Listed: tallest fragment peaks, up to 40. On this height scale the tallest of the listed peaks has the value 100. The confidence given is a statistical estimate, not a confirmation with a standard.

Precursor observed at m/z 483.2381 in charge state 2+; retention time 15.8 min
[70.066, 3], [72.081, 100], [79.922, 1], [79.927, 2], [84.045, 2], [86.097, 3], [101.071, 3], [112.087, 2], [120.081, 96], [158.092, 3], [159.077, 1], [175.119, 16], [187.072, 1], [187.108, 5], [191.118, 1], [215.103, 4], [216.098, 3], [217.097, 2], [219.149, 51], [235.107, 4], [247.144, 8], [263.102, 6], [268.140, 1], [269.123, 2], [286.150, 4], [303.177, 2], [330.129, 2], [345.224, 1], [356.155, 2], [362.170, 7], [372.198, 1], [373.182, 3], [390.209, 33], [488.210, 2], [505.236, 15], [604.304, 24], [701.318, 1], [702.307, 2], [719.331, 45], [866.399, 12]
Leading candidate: VFDVDSQR (prob. 0.99)
Precursor error: +0.2 ppm
Share of listed intensity explained: 96%
Bond coverage: 7 of 7
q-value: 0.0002
Precursor neutral mass: 964.462 Da
Marked peaks:
72.081  imm. V
120.081  imm. F
219.149  a2
719.331  y6
390.209  y3
604.304  y5
175.119  y1
505.236  y4
866.399  y7
247.144  b2
362.170  b3
263.102  internal-FD
187.108  internal-DV-CO
235.107  internal-FD-CO
286.150  y2-NH3
215.103  internal-DV
373.182  y3-NH3
101.071  imm. Q
216.098  internal-SQ
158.092  y1-NH3
330.129  internal-DVD
702.307  y6-NH3
488.210  y4-NH3
84.045  imm. Q-NH3
303.177  y2
112.087  imm. R-NH3
701.318  y6-H2O
372.198  y3-H2O

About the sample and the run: Proteins were digested with trypsin. How were the ions fragmented? By HCD.